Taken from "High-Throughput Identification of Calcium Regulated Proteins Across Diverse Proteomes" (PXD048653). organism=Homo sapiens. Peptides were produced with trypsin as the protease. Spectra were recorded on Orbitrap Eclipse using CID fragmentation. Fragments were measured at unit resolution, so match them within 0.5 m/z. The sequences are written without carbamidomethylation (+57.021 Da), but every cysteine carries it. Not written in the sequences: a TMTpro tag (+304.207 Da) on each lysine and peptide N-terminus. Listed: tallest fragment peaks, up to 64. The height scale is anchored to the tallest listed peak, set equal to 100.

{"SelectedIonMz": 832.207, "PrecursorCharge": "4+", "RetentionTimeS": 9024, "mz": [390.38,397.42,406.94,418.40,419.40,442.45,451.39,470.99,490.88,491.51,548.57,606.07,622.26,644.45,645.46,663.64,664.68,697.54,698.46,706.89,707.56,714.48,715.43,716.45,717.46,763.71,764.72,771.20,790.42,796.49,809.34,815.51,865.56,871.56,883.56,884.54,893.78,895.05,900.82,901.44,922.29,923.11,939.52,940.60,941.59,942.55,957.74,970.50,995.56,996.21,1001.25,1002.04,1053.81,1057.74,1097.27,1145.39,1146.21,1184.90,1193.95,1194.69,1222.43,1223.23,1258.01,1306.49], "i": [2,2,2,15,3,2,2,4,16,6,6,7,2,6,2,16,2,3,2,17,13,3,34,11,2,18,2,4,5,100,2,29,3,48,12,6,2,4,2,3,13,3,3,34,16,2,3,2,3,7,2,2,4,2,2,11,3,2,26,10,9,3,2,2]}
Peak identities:
mz,ion
390.38,a1
418.40,b1
419.40,b1 M+1
451.39,y1
490.88,y3(2+)
548.57,y4(2+)
606.07,y5(2+)
644.45,b3
645.46,b3 M+1
663.64,y6(2+)
697.54,b4-H2O
706.89,y7(2+)
715.43,b4
716.45,b4 M+1
763.71,y8(2+) or y15(3+)
796.49,y16(3+)
815.51,y17(3+)
871.56,y19(3+)
883.56,b6
884.54,b6 M+1
922.29,y11(2+)
940.60,b7
941.59,b7 M+1
957.74,b16(2+)
995.56,y12(2+)
1145.39,y15(2+)
1193.95,y16(2+)
1222.43,y17(2+) or b21(2+)
Putative peptide: IPEAPAGPPSDFGLFLSDDDPKK
ID confidence: 0.99
Competing matches: n/a
Calculated mass: 3324.8063 Da | Bond coverage: 14 of 22 | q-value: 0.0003 | Protein: Talin-1 (TLN1, Q9Y490) | Residues: 36-58 | Organism: Homo sapiens | Measured neutral mass: 3324.799 Da